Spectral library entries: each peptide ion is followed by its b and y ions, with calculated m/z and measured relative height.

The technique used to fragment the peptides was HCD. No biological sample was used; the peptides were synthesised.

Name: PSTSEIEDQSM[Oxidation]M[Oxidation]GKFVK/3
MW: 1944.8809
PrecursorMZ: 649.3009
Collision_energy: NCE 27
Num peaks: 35
147.113 30 y1
185.092 37 b2
197.128 1 y3(2+)
246.181 11 y2
286.140 9 b3
363.204 1 y6(2+)
373.172 15 b4
393.250 17 y3
436.722 3 y7(2+)
480.238 7 y8(2+)
502.214 24 b5
521.345 2 y4
544.267 16 y9(2+)
578.366 9 y5
601.781 16 y10(2+)
615.298 18 b6
666.302 21 y11(2+)
722.844 32 y12(2+)
725.401 8 y6
744.341 12 b7
777.327 2 b14(2+)
787.365 21 y13(2+)
830.881 48 y14(2+)
850.861 9 b15(2+)
859.368 16 b8
881.405 93 y15(2+)
900.395 4 b16(2+)
924.921 100 y16(2+)
959.469 14 y8
987.427 4 b9
1074.459 2 b10
1087.527 5 y9
1202.554 8 y10
1331.597 9 y11
1444.681 2 y12

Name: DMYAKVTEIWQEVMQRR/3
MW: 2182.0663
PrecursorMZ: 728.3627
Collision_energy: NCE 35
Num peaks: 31
175.119 17 y1
230.143 1 y3(2+)
247.075 52 b2
295.663 1 y4(2+)
331.220 1 y2
345.197 7 y5(2+)
409.719 1 y6(2+)
410.138 33 b3
459.279 1 y3
473.748 2 y7(2+)
481.175 8 b4
566.788 6 y8(2+)
590.319 1 y4
609.270 1 b5
623.330 17 y9(2+)
687.851 11 y10(2+)
689.388 3 y5
708.339 7 b6
738.375 71 y11(2+)
787.909 100 y12(2+)
809.386 1 b7
818.430 1 y6
851.956 71 y13(2+)
887.475 75 y14(2+)
938.429 1 b8
946.489 1 y7
969.007 34 y15(2+)
1004.985 1 b16(2+)
1034.527 1 y16(2+)
1051.513 1 b9
1132.568 1 y8

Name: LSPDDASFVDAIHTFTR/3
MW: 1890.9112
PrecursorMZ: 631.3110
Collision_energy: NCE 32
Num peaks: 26
175.119 30 y1
201.123 94 b2
276.167 8 y2
331.174 38 y5(2+)
387.716 6 y6(2+)
413.203 3 b4
423.235 35 y3
480.749 17 y8(2+)
524.283 58 y4
530.283 24 y9(2+)
599.267 2 b6
603.817 32 y10(2+)
647.333 56 y11(2+)
661.342 100 y5
682.852 27 y12(2+)
740.365 26 y13(2+)
774.426 28 y6
797.878 32 y14(2+)
845.463 33 y7
846.405 27 y15(2+)
889.921 4 y16(2+)
960.490 71 y8
1059.558 49 y9
1206.627 21 y10
1293.659 13 y11
1479.723 2 y13

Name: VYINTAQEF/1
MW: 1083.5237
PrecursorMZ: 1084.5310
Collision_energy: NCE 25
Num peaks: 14
166.086 22 y1
263.139 48 b2
295.129 11 y2
376.223 32 b3
423.187 49 y3
490.266 26 b4
494.225 20 y4
591.314 66 b5
595.272 30 y5
662.351 84 b6
709.315 42 y6
790.409 75 b7
822.399 30 y7
919.452 100 b8

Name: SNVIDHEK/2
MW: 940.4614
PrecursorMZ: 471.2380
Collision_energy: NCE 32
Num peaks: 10
147.113 10 y1
202.082 100 b2
276.155 8 y2
301.151 14 b3
370.701 3 y6(2+)
413.214 30 y3
427.722 1 y7(2+)
528.241 44 y4
641.325 59 y5
740.394 42 y6

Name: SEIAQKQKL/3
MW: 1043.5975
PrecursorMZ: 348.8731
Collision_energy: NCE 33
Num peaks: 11
132.102 100 y1
217.082 82 b2
260.197 65 y2
322.708 10 y5(2+)
358.227 65 y6(2+)
388.255 34 y3
414.769 14 y7(2+)
457.259 22 b8(2+)
516.350 79 y4
644.409 35 y5
715.446 96 y6

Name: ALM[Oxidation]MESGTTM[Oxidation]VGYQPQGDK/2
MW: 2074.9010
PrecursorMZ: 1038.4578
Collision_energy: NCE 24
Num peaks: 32
147.113 2 y1
185.128 1 b2
262.140 2 y2
319.161 14 y3
332.164 22 b3
447.220 2 y4
463.204 5 b4
544.273 100 y5
592.247 15 b5
672.331 17 y6
679.279 7 b6
736.300 2 b7
835.394 6 y7
837.348 4 b8
872.879 1 y16(2+)
892.416 39 y8
938.396 5 b9
946.397 7 y17(2+)
991.484 16 y9
1085.431 4 b10
1138.520 10 y10
1184.500 11 b11
1239.567 14 y11
1241.521 4 b12
1340.615 8 y12
1397.637 15 y13
1404.584 6 b13
1484.669 21 y14
1532.643 12 b14
1613.711 6 y15
1744.752 4 y16
1757.754 1 b16

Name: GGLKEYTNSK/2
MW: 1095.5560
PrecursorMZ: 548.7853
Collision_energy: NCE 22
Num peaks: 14
147.113 43 y1
234.145 70 y2
356.229 16 b4
435.222 32 y7(2+)
449.235 13 y4
485.272 17 b5
491.764 28 y8(2+)
520.275 100 y9(2+)
612.299 24 y5
648.335 19 b6
741.341 72 y6
749.383 22 b7
869.436 33 y7
950.458 22 b9

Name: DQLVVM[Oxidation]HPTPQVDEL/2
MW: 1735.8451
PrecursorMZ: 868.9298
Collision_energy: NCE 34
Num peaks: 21
132.102 5 y1
244.093 100 b2
261.145 1 y2
357.177 45 b3
376.171 3 y3
456.245 13 b4
475.240 1 y4
555.314 3 b5
603.298 2 y5
681.348 4 b12(2+)
700.351 13 y6
702.349 3 b6
803.383 1 b14(2+)
811.416 3 y14(2+)
839.408 4 b7
898.452 5 y8
1035.510 3 y9
1037.508 3 b9
1262.620 2 b11
1281.614 2 y11
1380.683 1 y12

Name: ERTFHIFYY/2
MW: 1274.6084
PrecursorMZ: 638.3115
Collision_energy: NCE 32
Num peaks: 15
182.081 7 y1
286.151 1 b2
336.167 81 b5(2+)
345.145 24 y2
387.199 1 b3
392.709 62 b6(2+)
466.243 38 b7(2+)
492.213 2 y3
534.267 13 b4
547.775 6 b8(2+)
573.790 1 y8(2+)
671.326 100 b5
784.410 33 b6
931.478 22 b7
1094.542 2 b8

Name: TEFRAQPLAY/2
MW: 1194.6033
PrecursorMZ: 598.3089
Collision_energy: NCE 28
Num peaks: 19
182.081 43 y1
231.098 9 b2
253.118 39 y2
366.202 1 y3
367.185 27 b6(2+)
415.711 51 b7(2+)
463.255 28 y4
472.253 23 b8(2+)
507.772 30 b9(2+)
534.267 3 b4
591.314 1 y5
605.304 3 b5
733.363 100 b6
818.452 1 y7
830.416 1 b7
943.500 55 b8
965.520 10 y8
1014.537 39 b9
1094.563 1 y9

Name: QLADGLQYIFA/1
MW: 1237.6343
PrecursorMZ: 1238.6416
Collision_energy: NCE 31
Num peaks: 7
242.150 37 b2
313.187 53 b3
428.214 46 b4
485.235 100 b5
598.320 85 b6
726.378 56 b7
889.441 51 b8

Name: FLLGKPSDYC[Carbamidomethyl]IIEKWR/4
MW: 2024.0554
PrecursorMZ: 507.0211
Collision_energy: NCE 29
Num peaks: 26
175.119 3 y1
245.150 1 y3(2+)
261.160 14 b2
361.198 3 y2
366.214 3 y5(2+)
374.244 1 b3
422.756 1 y6(2+)
489.293 5 y3
489.575 6 y11(3+)
502.771 2 y7(2+)
532.273 6 y12(3+)
551.280 9 y13(3+)
584.303 6 y8(2+)
588.975 100 y14(3+)
618.336 11 y4
626.670 21 y15(3+)
641.816 2 y9(2+)
685.332 5 y10(2+)
704.371 1 b12(2+)
731.420 12 y5
733.858 88 y11(2+)
797.906 3 y12(2+)
826.417 10 y13(2+)
844.504 4 y6
1004.535 2 y7
1167.598 1 y8